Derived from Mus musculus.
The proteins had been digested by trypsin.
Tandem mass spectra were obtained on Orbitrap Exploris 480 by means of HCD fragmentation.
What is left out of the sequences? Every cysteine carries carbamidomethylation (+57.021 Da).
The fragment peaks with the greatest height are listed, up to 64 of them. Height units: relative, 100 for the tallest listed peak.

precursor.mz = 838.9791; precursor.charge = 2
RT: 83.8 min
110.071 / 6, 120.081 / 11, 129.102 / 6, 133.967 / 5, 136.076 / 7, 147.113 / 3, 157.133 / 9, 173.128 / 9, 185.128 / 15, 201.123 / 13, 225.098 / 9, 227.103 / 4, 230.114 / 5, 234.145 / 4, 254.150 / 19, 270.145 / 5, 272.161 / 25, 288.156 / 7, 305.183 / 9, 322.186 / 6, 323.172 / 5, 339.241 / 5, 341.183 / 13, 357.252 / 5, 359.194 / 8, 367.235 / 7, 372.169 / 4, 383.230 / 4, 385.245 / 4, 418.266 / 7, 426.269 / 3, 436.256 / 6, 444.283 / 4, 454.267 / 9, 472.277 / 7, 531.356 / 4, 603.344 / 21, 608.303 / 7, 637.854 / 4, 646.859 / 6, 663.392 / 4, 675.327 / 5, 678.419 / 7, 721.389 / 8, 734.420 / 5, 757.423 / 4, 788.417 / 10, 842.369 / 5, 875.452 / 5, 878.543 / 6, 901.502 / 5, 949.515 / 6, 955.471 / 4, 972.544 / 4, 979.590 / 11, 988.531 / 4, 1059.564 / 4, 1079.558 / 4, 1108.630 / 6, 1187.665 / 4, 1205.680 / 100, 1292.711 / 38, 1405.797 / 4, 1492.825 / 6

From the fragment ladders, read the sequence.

Given a precursor m/z of 838.9791 and a charge of 2+, the neutral mass equals 1675.944 Da.

y series, read from the C-terminus, starting from water plus a proton (19.018):
y1 147.113: +128.095 = K
y2 234.145: +87.032 = S
y3 305.183: +71.038 = A
y4 418.266: +113.083 = L/I
y5 531.356: +113.090 = L/I
y6 678.419: +147.063 = F
y8 878.543: +200.124 = possibly L/I + S, or T + V
y9 979.590: +101.047 = T
y10 1108.630: +129.040 = E
y11 1205.680: +97.050 = P
y12 1292.711: +87.031 = S
y13 1405.797: +113.086 = L/I
y14 1492.825: +87.028 = S
How far from the last y ion to MH+? 184.13 = possibly A + L/I

The b series goes from the N-terminus, and its starting value is a proton (1.007):
b2 185.128: +184.121 = possibly A + L/I
b3 272.161: +87.033 = S
b4 385.245: +113.084 = L/I
b5 472.277: +87.032 = S

What the steps support is (184.121 Da)SLSPET(200.124 Da)FLLASK; they leave the rest open. I and L are not distinguished.

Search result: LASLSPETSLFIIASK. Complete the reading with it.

Gap 184.121 -> LA (184.121)
Gap 200.124 -> SL (200.116)
The peptide's calculated mass is 1675.940 Da.

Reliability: 99%
Peaks accounted for:
  120.081 imm. F
  129.102 y1-H2O
  147.113 y1
  157.133 a2
  173.128 int. SL-CO
  185.128 b2
  201.123 int. SL
  227.103 int. PE
  234.145 y2
  254.150 b3-H2O
  272.161 b3
  288.156 y3-NH3
  305.183 y3
  357.252 a4
  359.194 int. ASLS
  367.235 b4-H2O
  385.245 b4
  418.266 y4
  444.283 a5
  454.267 b5-H2O
  472.277 b5
  531.356 y5
  603.344 y11^2
  637.854 y12-H2O^2
  646.859 y12^2
  678.419 y6
  878.543 y8
  979.590 y9
  1108.630 y10
  1187.665 y11-H2O
  1205.680 y11
  1292.711 y12
  1405.797 y13
  1492.825 y14